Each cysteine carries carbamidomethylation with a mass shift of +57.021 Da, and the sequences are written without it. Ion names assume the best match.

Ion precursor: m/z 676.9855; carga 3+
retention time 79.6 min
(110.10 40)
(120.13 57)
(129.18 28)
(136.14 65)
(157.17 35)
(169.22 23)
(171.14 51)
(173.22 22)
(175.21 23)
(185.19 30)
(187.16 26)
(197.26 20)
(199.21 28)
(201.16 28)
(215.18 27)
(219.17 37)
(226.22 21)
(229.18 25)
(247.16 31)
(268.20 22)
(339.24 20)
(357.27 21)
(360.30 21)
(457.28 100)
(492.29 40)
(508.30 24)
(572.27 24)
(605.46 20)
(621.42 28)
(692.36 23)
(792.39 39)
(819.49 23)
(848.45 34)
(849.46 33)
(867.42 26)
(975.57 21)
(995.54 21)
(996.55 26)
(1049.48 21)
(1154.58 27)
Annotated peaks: imm H 110.10 | imm Y 136.14 | y1-H2O 157.17 | y1 175.21 | y2-NH3 215.18 | a2 219.17 | y4^2+ or b2-H2O 229.18 | b2 247.16 | y3 360.30 | y4 457.28 | y5 572.27 | y7 792.39 | b8 867.42 | y10 1049.48
First choice: DMIAVAHEIADAGYDPQGR
Reliability: fairly high, 90%
Modified residues: none | Mass error: -1.2 ppm | Matched intensity: 42% | Cleavages seen: 8 of 18 | Order not fixed by the main ion series: D1-M2, I3-E8, A10-A12, G13-Y14, Q17-G18

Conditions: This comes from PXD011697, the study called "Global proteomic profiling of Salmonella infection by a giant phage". Conditions of this sample: organism: Salmonella enterica serovar Typhimurium; material: cells; medium: M9CA medium with glucose. Digested with trypsin. Instrument used: Orbitrap Fusion Lumos. MS2 resolution: low (0.5 m/z tolerance).